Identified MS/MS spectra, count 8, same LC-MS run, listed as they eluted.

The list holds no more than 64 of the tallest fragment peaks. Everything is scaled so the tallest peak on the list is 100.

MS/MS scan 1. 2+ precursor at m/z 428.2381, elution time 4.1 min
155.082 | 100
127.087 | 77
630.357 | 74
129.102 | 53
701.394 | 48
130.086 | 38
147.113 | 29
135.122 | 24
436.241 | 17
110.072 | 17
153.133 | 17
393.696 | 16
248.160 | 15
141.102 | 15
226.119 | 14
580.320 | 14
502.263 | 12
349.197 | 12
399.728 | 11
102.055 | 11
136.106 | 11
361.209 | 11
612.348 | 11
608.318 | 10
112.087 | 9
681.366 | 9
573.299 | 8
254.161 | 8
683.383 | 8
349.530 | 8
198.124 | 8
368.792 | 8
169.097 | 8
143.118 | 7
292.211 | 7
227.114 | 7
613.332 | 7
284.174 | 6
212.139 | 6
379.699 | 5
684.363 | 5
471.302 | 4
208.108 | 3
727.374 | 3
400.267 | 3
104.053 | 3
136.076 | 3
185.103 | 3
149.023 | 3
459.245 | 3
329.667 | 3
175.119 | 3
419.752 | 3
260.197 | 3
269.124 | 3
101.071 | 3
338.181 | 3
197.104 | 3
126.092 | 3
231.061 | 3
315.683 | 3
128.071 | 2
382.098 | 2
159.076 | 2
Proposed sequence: GPAPRETK
Est. probability: 99%
PTMs: none
Fragment annotation:
155.082: b2
127.087: a2
630.357: y5
129.102: y1-H2O
701.394: y6
130.086: y1-NH3
147.113: y1
248.160: y2
141.102: int PA-CO
226.119: b3
580.320: a6
399.728: y7²⁺
102.055: Imm-E
612.348: y5-H2O
608.318: b6
112.087: Imm-R-NH3
254.161: int PR
683.383: y6-H2O
198.124: a3
169.097: int PA
613.332: y5-NH3
684.363: y6-NH3
208.108: b3-H2O
315.683: y5²⁺

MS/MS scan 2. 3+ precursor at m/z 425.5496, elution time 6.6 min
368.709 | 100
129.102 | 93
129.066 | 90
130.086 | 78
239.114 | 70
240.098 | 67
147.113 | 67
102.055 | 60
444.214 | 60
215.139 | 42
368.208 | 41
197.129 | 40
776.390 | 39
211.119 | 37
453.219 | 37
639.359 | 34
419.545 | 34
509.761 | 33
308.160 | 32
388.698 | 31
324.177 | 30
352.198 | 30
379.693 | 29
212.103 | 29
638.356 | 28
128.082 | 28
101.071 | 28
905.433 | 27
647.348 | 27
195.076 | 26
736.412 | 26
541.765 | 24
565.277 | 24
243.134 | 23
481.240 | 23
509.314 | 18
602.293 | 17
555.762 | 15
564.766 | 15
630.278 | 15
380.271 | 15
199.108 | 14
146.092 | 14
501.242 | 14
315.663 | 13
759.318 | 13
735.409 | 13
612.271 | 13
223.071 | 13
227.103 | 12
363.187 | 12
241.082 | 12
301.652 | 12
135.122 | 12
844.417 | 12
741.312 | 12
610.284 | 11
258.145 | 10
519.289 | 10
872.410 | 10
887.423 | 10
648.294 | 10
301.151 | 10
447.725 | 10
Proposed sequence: QQLEEQRSEK
Est. probability: 99%
PTMs: none
Fragment annotation:
129.102: y1-H2O
130.086: y1-NH3
239.114: b2-H2O
240.098: b2-NH3
147.113: y1
102.055: Imm-E
444.214: y7-H2O²⁺
215.139: int LE-CO
776.390: y6
453.219: y7²⁺
419.545: p-H2O³⁺
509.761: y8²⁺
388.698: y6²⁺
324.177: y5²⁺
352.198: b3-H2O
379.693: y6-H2O²⁺
101.071: a1
905.433: y7
647.348: y5
565.277: y9-NH3²⁺
243.134: int LE
481.240: b4-H2O
555.762: b9-H2O²⁺
564.766: b9²⁺
501.242: int EQRS
315.663: y5-NH3²⁺
363.187: y3
610.284: b5-H2O
258.145: y2-H2O
519.289: y4
887.423: y7-H2O
447.725: b7-H2O²⁺

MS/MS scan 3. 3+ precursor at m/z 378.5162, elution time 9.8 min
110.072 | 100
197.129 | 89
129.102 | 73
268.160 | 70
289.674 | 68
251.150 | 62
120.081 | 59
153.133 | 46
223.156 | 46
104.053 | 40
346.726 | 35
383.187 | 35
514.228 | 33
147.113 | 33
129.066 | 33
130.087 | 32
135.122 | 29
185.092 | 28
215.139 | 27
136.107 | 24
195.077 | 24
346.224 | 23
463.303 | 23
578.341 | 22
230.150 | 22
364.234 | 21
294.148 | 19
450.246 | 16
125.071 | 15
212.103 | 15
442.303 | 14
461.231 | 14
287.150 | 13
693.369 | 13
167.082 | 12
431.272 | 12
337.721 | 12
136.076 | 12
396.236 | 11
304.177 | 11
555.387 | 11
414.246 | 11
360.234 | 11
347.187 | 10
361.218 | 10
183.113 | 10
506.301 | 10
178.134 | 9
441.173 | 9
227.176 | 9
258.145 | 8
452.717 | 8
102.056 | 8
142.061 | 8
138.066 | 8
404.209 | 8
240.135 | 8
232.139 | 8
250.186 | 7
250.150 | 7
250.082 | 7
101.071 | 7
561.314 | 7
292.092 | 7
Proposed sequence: DPNNDFRQK
Est. probability: 99%
PTMs: none
Fragment annotation:
129.102: y1-H2O
289.674: y4²⁺
120.081: Imm-F
147.113: y1
130.087: y1-NH3
185.092: a2
195.077: b2-H2O
578.341: y4
461.231: y7²⁺
693.369: y5
431.272: y3
414.246: y3-NH3
347.187: y5²⁺
441.173: b4
258.145: y2-NH3
452.717: y7-NH3²⁺
404.209: y6²⁺
101.071: Imm-Q
561.314: y4-NH3

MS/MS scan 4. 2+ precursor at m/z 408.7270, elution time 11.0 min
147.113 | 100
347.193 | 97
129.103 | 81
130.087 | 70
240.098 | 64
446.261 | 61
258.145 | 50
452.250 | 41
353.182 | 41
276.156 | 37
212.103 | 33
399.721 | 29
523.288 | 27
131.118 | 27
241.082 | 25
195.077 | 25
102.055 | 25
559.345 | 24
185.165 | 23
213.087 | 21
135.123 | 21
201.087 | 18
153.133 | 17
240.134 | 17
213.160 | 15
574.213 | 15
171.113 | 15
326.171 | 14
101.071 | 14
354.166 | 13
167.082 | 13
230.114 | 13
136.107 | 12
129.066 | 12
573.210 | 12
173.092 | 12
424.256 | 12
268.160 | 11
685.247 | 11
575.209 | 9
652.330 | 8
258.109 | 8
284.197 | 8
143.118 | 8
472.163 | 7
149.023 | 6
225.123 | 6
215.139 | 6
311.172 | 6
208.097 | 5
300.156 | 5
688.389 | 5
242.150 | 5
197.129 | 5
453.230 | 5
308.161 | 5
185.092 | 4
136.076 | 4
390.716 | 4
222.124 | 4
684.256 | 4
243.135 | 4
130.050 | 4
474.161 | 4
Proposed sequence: QEIVAEK
Est. probability: 99%
PTMs: none
Fragment annotation:
147.113: y1
347.193: y3
129.103: y1-H2O
130.087: y1-NH3
240.098: b2-H2O
446.261: y4
258.145: y2-H2O
452.250: b4-H2O
353.182: b3-H2O
276.156: y2
399.721: p-H2O²⁺
523.288: b5-H2O
241.082: b2-NH3
102.055: Imm-E
559.345: y5
185.165: int IV-CO
201.087: int AE
213.160: int IV
171.113: int VA
101.071: a1
354.166: b3-NH3
230.114: a2
173.092: int AE-CO
652.330: b6-H2O
258.109: b2
284.197: int IVA
143.118: int VA-CO
225.123: int EI-H2O
215.139: int EI-CO
300.156: int VAE
688.389: y6
453.230: b4-NH3
243.135: int EI

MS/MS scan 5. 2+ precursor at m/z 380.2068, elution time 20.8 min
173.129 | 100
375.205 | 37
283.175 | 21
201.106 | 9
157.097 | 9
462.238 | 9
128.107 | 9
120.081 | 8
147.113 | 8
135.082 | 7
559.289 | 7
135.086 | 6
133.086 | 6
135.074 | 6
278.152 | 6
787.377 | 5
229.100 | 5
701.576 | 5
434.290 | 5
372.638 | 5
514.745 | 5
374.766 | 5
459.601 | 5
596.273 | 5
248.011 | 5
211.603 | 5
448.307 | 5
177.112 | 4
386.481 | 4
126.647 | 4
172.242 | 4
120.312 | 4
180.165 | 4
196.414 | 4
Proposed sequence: SIPSPMK
Est. probability: 98%
PTMs: none
Fragment annotation:
173.129: a2
375.205: y3
201.106: int PM-CO
462.238: y4
147.113: y1
559.289: y5
278.152: y2
229.100: int PM

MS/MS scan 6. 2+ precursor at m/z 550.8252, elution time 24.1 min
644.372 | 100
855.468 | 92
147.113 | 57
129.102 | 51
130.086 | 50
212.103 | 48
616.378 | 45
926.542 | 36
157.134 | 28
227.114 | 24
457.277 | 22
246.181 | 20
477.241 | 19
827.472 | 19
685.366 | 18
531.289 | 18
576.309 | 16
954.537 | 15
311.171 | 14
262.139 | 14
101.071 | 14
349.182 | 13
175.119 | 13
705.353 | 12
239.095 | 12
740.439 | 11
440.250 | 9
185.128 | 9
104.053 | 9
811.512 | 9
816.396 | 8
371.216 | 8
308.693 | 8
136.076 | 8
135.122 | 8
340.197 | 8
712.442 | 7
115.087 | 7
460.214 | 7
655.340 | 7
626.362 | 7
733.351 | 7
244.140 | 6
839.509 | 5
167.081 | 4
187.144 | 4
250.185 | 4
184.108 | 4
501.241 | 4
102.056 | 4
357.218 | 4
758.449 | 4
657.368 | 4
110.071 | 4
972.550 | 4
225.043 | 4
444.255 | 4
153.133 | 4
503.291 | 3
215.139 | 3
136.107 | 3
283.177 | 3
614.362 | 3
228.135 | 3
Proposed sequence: SRISSLPNVK
Est. probability: 99%
PTMs: none
Fragment annotation:
644.372: b6
855.468: b8
147.113: y1
129.102: y1-H2O
130.086: y1-NH3
212.103: int PN
616.378: a6
926.542: a9
227.114: b2-NH3
457.277: y4
246.181: y2
827.472: a8
531.289: b5
954.537: b9
311.171: int PNV
440.250: y4-NH3
371.216: b7²⁺
340.197: b3-NH3
626.362: b6-H2O
244.140: b2
184.108: int PN-CO
444.255: b4
503.291: a5
Likely co-fragmented peptide: ALSRQEMQEVQSSR/3 at m/z 550.27, with y1 175.119, b2 185.128, y3 349.182, y4 477.241, y5 576.309, b6 685.366, y6 705.353

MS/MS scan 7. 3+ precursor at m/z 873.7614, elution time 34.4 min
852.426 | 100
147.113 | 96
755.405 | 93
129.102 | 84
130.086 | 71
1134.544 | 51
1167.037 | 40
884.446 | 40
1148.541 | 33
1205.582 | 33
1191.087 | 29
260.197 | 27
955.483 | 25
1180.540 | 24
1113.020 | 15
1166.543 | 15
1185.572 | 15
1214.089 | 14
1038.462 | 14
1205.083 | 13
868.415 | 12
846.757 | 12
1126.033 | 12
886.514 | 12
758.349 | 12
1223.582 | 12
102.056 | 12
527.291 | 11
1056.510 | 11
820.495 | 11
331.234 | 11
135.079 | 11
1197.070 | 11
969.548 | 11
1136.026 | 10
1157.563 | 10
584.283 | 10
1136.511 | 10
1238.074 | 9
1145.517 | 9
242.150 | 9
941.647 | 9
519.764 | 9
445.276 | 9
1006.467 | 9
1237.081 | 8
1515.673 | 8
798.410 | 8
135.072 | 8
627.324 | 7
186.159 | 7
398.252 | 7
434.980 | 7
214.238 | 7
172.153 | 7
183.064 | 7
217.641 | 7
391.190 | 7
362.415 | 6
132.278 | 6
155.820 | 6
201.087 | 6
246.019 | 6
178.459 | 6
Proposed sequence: LQRELDEATESNEAM[Oxidation]GREVNALK
Est. probability: 99%
PTMs: oxidation on M15
Fragment annotation:
852.426: p-CH4SO³⁺
147.113: y1
755.405: b6
129.102: y1-H2O
130.086: y1-NH3
884.446: b7
260.197: y2
955.483: b8
1180.540: b21²⁺
1185.572: b10
1038.462: b18²⁺
868.415: y16²⁺
886.514: y8
758.349: b13²⁺
102.056: Imm-E
527.291: b4
331.234: y3
969.548: y9-CH4SO
1136.026: b20-H2O²⁺
584.283: b10-H2O²⁺
1136.511: b20-NH3²⁺
242.150: b2
519.764: b9-H2O²⁺
445.276: y4
1237.081: b22²⁺
1515.673: b13
398.252: b3
201.087: int EA

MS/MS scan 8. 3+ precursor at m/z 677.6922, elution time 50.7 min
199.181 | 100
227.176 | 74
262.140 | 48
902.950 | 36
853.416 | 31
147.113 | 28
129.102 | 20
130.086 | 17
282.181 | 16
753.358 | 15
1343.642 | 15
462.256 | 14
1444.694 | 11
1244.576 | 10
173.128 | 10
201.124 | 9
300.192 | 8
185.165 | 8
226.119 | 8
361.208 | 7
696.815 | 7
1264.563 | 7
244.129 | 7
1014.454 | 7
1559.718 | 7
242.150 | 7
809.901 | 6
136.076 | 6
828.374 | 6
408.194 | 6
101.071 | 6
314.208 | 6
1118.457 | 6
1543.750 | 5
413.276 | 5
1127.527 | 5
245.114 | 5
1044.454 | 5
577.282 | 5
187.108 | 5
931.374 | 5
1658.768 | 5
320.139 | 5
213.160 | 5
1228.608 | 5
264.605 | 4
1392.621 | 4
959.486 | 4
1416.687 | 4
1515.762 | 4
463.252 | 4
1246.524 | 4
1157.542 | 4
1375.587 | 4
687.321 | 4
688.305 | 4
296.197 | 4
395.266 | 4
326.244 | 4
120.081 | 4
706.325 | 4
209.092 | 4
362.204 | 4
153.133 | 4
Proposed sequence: ILVSLLQASRDEEDTVDK
Est. probability: 99%
PTMs: none
Fragment annotation:
199.181: a2
227.176: b2
262.140: y2
902.950: y16²⁺
853.416: y15²⁺
147.113: y1
129.102: y1-H2O
130.086: y1-NH3
282.181: int LVS-H2O
753.358: y13²⁺
462.256: y4
173.128: int SL-CO
201.124: int SL
300.192: int LVS
185.165: int LV-CO
361.208: y3
696.815: y12²⁺
1264.563: y11
244.129: y2-H2O
242.150: int LQ
809.901: y14²⁺
101.071: Imm-Q
314.208: int SLL
413.276: b4
245.114: y2-NH3
577.282: y5
187.108: int VS
213.160: int LV
1392.621: y12
959.486: y17²⁺
1375.587: y12-NH3
296.197: int SLL-H2O
395.266: b4-H2O
326.244: b3
706.325: y6

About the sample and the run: Biological source: Mus musculus. The study measures protein turnover and expression of intestinal epithelial cell proteins in mice by in vivo stable isotope labelling over time. Five intestinal segments are compared, and germ-free mice are compared with conventionally raised mice. Cleaved with trypsin. The technique used to fragment the peptides was HCD.